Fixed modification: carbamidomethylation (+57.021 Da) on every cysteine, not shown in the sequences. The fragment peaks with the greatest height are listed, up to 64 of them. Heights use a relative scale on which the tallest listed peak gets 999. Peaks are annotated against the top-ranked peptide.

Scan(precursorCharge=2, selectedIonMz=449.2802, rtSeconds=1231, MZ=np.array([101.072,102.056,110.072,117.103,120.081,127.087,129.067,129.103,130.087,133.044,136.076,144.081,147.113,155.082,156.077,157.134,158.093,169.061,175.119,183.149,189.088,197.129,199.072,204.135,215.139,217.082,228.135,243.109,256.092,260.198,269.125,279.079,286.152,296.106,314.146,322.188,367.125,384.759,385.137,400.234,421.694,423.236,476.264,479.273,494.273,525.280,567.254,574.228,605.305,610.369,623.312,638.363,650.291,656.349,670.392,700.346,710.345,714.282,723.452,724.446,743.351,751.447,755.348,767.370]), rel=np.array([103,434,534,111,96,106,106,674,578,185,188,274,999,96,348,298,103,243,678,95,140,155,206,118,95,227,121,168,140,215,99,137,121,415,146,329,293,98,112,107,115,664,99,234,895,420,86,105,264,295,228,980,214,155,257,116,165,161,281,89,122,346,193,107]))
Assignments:
y1 +K: 147.113
y2 +I: 260.198
y7(2+): 384.759
b2 +ER: 286.152
b5 +PAA: 525.280
b6 +I: 638.363
b7 +I: 751.447
y1-H2O: 129.103
y1-NH3: 130.087
b2-NH3: 269.125
a1: 102.056
a6: 610.369
a7: 723.452
Possible sequences:
1) ERPAAIIK	0.98
Precursor mass error: +1.7 ppm | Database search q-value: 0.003 | Taxon: Homo sapiens

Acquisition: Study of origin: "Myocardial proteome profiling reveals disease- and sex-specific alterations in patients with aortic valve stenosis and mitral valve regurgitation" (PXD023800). The sample analysed here came from Homo sapiens. The sample: run type: pooled QC; method: Q Exactive HF-X, label-free data-dependent acquisition, unfractionated. Proteolytic enzyme: trypsin. Which fragmentation method? HCD.